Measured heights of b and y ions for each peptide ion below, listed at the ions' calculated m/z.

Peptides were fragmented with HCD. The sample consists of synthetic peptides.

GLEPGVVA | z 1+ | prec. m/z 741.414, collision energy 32
171.113 : 120 b(2)
189.123 : 60 y(2)
288.192 : 30 y(3)
300.155 : 60 b(3)
442.266 : 1000 y(5)
454.230 : 60 b(5)
553.298 : 330 b(6)
571.309 : 20 y(6)
652.366 : 90 b(7)

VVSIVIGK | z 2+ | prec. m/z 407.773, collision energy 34
147.113 : 190 y(1)
199.144 : 320 b(2)
204.134 : 650 y(2)
286.176 : 40 b(3)
317.218 : 820 y(3)
399.260 : 140 b(4)
416.287 : 410 y(4)
529.371 : 90 y(5)
616.403 : 1000 y(6)
715.471 : 200 y(7)

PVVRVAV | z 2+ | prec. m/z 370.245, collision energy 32
118.086 : 40 y(1)
189.123 : 20 y(2)
197.128 : 90 b(2)
226.653 : 90 b(4)(2+)
276.187 : 30 b(5)(2+)
288.192 : 10 y(3)
311.705 : 30 b(6)(2+)
444.293 : 220 y(4)
452.298 : 40 b(4)
543.361 : 1000 y(5)
551.366 : 30 b(5)
622.404 : 30 b(6)
642.430 : 950 y(6)

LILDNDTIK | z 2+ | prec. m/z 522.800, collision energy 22
227.175 : 410 b(2)
340.259 : 30 b(3)
409.716 : 70 y(7)(2+)
466.258 : 30 y(8)(2+)
590.314 : 30 y(5)
705.341 : 140 y(6)
818.425 : 1000 y(7)
931.509 : 50 y(8)

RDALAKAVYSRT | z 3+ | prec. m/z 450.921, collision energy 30
120.066 : 80 y(1)
263.635 : 20 y(4)(2+)
272.135 : 30 b(2)
276.167 : 10 y(2)
313.169 : 20 y(5)(2+)
328.198 : 40 b(6)(2+)
343.172 : 140 b(3)
363.199 : 180 y(3)
363.716 : 570 b(7)(2+)
412.735 : 100 y(7)(2+)
413.251 : 130 b(8)(2+)
456.257 : 300 b(4)
526.262 : 1000 y(4)
527.294 : 880 b(5)
597.828 : 30 y(11)(2+)
625.330 : 760 y(5)
655.389 : 390 b(6)
696.367 : 810 y(6)
726.426 : 90 b(7)
824.462 : 70 y(7)
895.500 : 10 y(8)

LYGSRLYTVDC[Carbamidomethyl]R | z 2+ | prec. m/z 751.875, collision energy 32
175.119 : 50 y(1)
277.155 : 20 b(2)
335.150 : 1000 y(2)
549.245 : 20 y(4)
577.309 : 30 b(5)
650.293 : 40 y(5)
813.356 : 60 y(6)
853.457 : 10 b(7)
926.440 : 60 y(7)
954.504 : 20 b(8)
1053.573 : 30 b(9)
1168.600 : 640 b(10)
1226.595 : 170 y(10)

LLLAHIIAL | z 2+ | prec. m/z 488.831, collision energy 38
132.102 : 550 y(1)
203.139 : 330 y(2)
227.175 : 380 b(2)
274.681 : 40 b(5)(2+)
331.223 : 20 b(6)(2+)
340.259 : 90 b(3)
411.297 : 80 b(4)
432.289 : 40 y(8)(2+)
548.355 : 1000 b(5)
566.366 : 40 y(5)
637.403 : 20 y(6)
661.440 : 370 b(6)
750.487 : 20 y(7)
774.524 : 50 b(7)
845.561 : 10 b(8)

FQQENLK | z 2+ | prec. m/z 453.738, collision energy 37
147.113 : 1000 y(1)
260.197 : 779 y(2)
276.134 : 582 b(2)
374.240 : 942 y(3)
404.193 : 70 b(3)
503.282 : 651 y(4)
533.235 : 23 b(4)
631.341 : 651 y(5)
759.400 : 221 y(6)

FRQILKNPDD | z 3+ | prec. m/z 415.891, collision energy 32
134.045 : 780 y(1)
216.621 : 70 b(3)(2+)
249.072 : 70 y(2)
304.177 : 390 b(2)
346.124 : 350 y(3)
393.753 : 100 b(6)(2+)
432.235 : 980 b(3)
450.774 : 1000 b(7)(2+)
460.167 : 150 y(4)
545.319 : 650 b(4)
556.814 : 90 b(9)(2+)
588.262 : 210 y(5)
658.404 : 590 b(5)
701.346 : 80 y(6)
786.498 : 520 b(6)
900.541 : 80 b(7)

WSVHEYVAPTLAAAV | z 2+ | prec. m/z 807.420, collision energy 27
118.086 : 40 y(1)
189.123 : 150 y(2)
260.160 : 70 y(3)
331.198 : 40 y(4)
444.282 : 30 y(5)
486.732 : 20 b(8)(2+)
510.246 : 20 b(4)
535.259 : 50 b(9)(2+)
585.783 : 370 b(10)(2+)
639.289 : 50 b(5)
642.325 : 510 b(11)(2+)
677.843 : 1000 b(12)(2+)
713.362 : 340 b(13)(2+)
748.880 : 80 b(14)(2+)
802.352 : 60 b(6)
901.420 : 220 b(7)
972.457 : 490 b(8)
1170.558 : 170 b(10)
1283.642 : 60 b(11)
1354.679 : 90 b(12)
1425.716 : 30 b(13)

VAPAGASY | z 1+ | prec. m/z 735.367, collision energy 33
171.113 : 30 b(2)
182.081 : 40 y(1)
268.166 : 90 b(3)
269.113 : 170 y(2)
339.203 : 40 b(4)
396.224 : 130 b(5)
397.172 : 50 y(4)
467.261 : 110 b(6)
468.209 : 50 y(5)
554.293 : 40 b(7)
565.262 : 1000 y(6)
636.299 : 70 y(7)

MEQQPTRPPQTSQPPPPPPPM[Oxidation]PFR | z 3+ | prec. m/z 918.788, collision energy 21
389.149 : 10 b(3)
517.208 : 30 b(4)
526.273 : 100 y(9)(2+)
574.800 : 70 y(10)(2+)
623.326 : 1000 y(11)(2+)
687.355 : 10 y(12)(2+)
691.330 : 10 b(12)(2+)
755.359 : 120 b(13)(2+)
803.886 : 130 b(14)(2+)
852.412 : 50 b(15)(2+)
857.434 : 10 y(7)
871.409 : 50 b(7)
900.939 : 30 b(16)(2+)
942.477 : 40 y(17)(2+)
954.487 : 30 y(8)
1051.539 : 40 y(9)
1119.578 : 40 y(20)(2+)
1148.592 : 90 y(10)
1245.645 : 70 y(11)
1247.637 : 10 y(22)(2+)
1381.653 : 10 b(12)
1509.711 : 280 b(13)